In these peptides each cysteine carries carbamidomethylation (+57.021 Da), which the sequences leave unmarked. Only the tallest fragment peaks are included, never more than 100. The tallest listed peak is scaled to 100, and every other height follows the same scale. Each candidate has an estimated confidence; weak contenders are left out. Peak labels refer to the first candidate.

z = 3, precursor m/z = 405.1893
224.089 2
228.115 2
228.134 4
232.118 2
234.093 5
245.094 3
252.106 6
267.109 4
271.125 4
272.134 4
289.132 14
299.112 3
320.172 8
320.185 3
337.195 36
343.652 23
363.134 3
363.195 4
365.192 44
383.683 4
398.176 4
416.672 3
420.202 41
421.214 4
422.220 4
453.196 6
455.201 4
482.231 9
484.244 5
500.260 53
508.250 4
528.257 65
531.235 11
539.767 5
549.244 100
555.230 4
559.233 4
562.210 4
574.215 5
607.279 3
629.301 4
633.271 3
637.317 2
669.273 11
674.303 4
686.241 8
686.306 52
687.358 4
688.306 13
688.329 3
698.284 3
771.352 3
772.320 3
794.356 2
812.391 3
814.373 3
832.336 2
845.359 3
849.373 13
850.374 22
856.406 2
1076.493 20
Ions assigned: {"228.13": "GGL internal", "252.11": "b3+", "267.11": "HE internal", "289.13": "y2-NH3+", "337.20": "a4+", "343.65": "y5++", "365.19": "b4+", "416.67": "y6-NH3++", "420.20": "y3+", "500.26": "a5+", "528.26": "b5+", "531.24": "y4-H2O+", "549.24": "y4+", "607.28": "precursor++", "669.27": "y5-NH3+", "686.31": "y5+", "794.36": "b7+", "832.34": "y6-NH3+", "849.37": "y6+", "1076.49": "y9+"}
Sequences that fit:
1. HGGLYHENMR (confidence 0.99)
Modifications: none
Elemental formula: C51H76N18O15S
Calculated mass: 1212.5458 Da
Mass error: +0.2 ppm
Matched intensity: 72%
Cleavages seen: 6 of 9
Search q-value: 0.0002
Protein: Complement factor H (CFH, P08603)
Protein positions: 332-341
Species: Homo sapiens
Neutral mass: 1212.546 Da
Order not shown by the fragments: N8-R10

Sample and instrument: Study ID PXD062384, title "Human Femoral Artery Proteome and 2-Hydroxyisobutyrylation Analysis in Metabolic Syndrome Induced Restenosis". The sample under study is from Homo sapiens. Peptides were produced with trypsin as the protease. The instrument in this experiment was timsTOF Pro. Processing: isotope clusters collapsed and converted to charge 1; other peaks left as measured.